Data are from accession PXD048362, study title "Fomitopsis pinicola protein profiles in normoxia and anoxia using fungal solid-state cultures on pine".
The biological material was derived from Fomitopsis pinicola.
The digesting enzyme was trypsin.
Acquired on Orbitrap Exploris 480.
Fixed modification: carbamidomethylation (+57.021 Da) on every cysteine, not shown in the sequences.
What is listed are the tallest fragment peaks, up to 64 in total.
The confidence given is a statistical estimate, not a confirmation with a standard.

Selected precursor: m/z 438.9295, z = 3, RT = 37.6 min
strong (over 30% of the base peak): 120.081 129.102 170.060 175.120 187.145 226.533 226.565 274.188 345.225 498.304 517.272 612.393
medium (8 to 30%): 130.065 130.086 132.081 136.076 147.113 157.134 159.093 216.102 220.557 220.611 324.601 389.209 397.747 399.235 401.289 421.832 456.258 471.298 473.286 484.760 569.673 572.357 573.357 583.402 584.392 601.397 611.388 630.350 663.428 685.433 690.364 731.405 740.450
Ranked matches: {"KTAAVLTLQDVR": "firm, 99%"}
Modified residues: none | Calculated mass: 1313.7667 Da | Error: -0.0 ppm | Bonds covered: 7 of 11 | Order taken from the database: K1-V5
Annotated peaks:
| m/z | ion |
|---|---|
| 274.19 | y2 |
| 175.12 | y1 |
| 517.27 | y4 |
| 471.30 | b5 |
| 731.41 | y6 |
| 630.35 | y5 |
| 685.43 | b7 |
| 389.21 | y3 |
Probably co-isolated: IREVIQVQGIR [z=3] - y3 345.23, b3 399.24, y4 473.29, b4 498.30, b5 611.39